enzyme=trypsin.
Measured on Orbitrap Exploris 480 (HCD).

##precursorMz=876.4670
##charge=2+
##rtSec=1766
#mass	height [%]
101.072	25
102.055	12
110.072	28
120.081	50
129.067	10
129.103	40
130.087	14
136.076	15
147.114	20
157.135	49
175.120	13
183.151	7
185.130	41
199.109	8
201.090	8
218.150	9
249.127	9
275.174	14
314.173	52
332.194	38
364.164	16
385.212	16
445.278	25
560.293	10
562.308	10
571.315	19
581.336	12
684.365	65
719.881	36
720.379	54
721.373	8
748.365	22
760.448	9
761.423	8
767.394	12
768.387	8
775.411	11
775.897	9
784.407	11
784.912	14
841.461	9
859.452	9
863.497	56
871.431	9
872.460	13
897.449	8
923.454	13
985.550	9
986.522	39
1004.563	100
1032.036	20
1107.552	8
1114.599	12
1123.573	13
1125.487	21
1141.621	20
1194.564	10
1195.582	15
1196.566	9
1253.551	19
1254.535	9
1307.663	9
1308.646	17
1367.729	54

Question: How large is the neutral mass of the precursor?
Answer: 1750.919 Da, obtained as 2 × (m/z − 1.00728).

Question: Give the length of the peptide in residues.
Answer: Peptide length = 17 residues.

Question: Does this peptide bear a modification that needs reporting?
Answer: No reportable modification.

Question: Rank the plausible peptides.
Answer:
1. ALEAPEHPFMAIIGGAK	very high

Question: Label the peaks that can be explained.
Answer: 147.114 -> y1 | 218.150 -> y2 | 275.174 -> y3 | 332.194 -> y4 | 445.278 -> y5 | 760.448 -> y8 | 1004.563 -> y10 | 1141.621 -> y11 | 571.315 -> y11++ | 1367.729 -> y13 | 684.365 -> y13++ | 719.881 -> y14++ | 784.407 -> y15++ | 185.130 -> b2 | 314.173 -> b3 | 385.212 -> b4 | 748.365 -> b7 | 1194.564 -> b11 | 1307.663 -> b12 | 129.103 -> y1-H2O | 130.087 -> y1-NH3 | 775.411 -> y15-H2O++ | 775.897 -> y15-NH3++ | 157.135 -> a2 | 101.072 -> int. GA-CO | 129.067 -> int. GA | 201.090 -> int. EA | 364.164 -> int. PEH | 560.293 -> int. PFMAI | 102.055 -> E immonium | 110.072 -> H immonium | 120.081 -> F immonium | 720.379 -> y14++ iso1 | 784.912 -> y15++ iso1

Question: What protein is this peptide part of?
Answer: Phosphoglycerate kinase (pgk, A0A8S0WDY2), residues 182 to 198.

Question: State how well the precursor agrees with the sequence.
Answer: The error is +6.7 ppm relative to the theoretical m/z of 876.4611.